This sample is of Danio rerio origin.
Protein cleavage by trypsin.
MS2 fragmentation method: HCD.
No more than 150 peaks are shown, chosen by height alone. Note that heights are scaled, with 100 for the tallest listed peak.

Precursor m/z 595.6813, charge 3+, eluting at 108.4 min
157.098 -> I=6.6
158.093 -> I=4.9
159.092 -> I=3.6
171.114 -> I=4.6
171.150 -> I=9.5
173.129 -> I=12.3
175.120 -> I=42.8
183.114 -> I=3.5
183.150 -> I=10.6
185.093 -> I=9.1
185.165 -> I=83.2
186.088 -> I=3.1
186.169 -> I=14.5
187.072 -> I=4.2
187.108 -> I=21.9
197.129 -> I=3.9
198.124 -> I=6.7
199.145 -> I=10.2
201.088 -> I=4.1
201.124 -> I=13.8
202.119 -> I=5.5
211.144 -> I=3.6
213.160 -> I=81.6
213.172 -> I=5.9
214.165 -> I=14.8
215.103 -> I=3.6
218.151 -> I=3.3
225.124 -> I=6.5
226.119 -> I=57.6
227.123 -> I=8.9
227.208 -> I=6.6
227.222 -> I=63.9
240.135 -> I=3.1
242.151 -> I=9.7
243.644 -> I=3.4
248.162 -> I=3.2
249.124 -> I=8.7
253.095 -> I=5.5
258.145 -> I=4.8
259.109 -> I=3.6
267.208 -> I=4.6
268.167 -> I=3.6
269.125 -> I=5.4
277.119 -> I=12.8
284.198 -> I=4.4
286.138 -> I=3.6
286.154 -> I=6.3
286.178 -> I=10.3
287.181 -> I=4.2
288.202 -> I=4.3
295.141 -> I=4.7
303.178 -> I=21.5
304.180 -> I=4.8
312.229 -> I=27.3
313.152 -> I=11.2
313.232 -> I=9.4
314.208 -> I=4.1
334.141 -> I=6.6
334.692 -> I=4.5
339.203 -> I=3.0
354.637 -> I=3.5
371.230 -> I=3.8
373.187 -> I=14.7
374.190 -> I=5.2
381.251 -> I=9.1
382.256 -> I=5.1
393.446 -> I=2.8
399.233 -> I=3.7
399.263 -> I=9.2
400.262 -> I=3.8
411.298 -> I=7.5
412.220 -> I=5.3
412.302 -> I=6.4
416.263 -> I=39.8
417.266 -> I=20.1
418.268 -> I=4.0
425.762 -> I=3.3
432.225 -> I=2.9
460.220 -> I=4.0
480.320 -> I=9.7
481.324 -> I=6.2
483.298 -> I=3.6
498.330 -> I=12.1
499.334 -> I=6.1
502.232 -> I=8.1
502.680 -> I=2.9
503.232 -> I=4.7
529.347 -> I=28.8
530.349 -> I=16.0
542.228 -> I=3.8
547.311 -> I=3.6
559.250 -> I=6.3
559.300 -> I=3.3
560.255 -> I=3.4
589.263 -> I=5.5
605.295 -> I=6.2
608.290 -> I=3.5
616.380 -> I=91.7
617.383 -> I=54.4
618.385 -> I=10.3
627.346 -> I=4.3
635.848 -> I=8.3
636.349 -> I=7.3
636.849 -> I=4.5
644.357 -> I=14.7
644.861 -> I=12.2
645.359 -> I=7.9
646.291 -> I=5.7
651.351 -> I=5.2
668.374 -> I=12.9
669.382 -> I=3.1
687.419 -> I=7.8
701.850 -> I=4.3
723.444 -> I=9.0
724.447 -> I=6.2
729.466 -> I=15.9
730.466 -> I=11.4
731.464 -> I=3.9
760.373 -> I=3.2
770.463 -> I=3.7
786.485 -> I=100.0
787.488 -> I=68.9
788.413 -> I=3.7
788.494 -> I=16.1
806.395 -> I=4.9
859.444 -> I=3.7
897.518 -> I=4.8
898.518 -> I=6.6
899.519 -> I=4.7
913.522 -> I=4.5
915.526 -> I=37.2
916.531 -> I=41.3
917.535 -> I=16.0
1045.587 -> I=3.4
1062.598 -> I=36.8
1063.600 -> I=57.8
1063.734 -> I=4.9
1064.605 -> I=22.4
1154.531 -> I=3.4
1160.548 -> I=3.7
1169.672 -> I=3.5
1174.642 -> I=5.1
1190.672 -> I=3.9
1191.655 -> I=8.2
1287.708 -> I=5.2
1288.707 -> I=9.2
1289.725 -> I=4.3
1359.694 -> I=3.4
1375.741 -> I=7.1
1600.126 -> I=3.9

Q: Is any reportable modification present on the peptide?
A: Negative.

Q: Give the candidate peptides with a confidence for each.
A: VLVVSPQFEGLSLLQR
Assignment confidence: high, 99%
Competing matches: nothing close

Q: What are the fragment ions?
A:
mz,ion
175.120,y1
303.178,y2
416.263,y3
529.347,y4
616.380,y5
729.466,y6
786.485,y7
915.526,y8
1062.598,y9
1287.708,y11
644.357,y11 2+
213.160,b2
312.229,b3
411.298,b4
498.330,b5
723.444,b7
158.093,y1-NH3
286.154,y2-NH3
399.233,y3-NH3
897.518,y8-H2O
635.848,y11-NH3 2+
480.320,b5-H2O
185.165,a2
157.098,int SP-CO
171.114,int GL
171.150,int VV-CO
173.129,int LS-CO
183.114,int LS-H2O
185.093,int SP
187.072,int EG
187.108,int VS
198.124,int PQ-CO
199.145,int VV
201.124,int LS
226.119,int PQ
240.135,int GLS-H2O
242.151,int LQ
249.124,int FE-CO
258.145,int GLS
259.109,int FE-H2O
268.167,int VVS-H2O
277.119,int FE
286.178,int VVS
295.141,int SPQ-H2O
313.152,int SPQ
314.208,int LSL
334.141,int FEG
371.230,int GLSL
373.187,int PQF
399.263,int LVVS
412.220,int VSPQ
460.220,int SPQF
502.232,int PQFE
559.250,int PQFEG
186.169,a2 13C
214.165,b2 13C
227.123,int PQ 13C
287.181,int VVS 13C
304.180,y2 13C
313.232,b3 13C
374.190,int PQF 13C
400.262,int LVVS 13C
417.266,y3 13C
418.268,y3 13C2
481.324,b5-H2O 13C
499.334,b5 13C
503.232,int PQFE 13C
530.349,y4 13C
560.255,int PQFEG 13C
617.383,y5 13C
618.385,y5 13C2
636.349,y11-NH3 2+ 13C
636.849,y11-NH3 2+ 13C2
644.861,y11 2+ 13C
645.359,y11 2+ 13C2
724.447,b7 13C
730.466,y6 13C
731.464,y6 13C2
787.488,y7 13C
788.494,y7 13C2
916.531,y8 13C
917.535,y8 13C2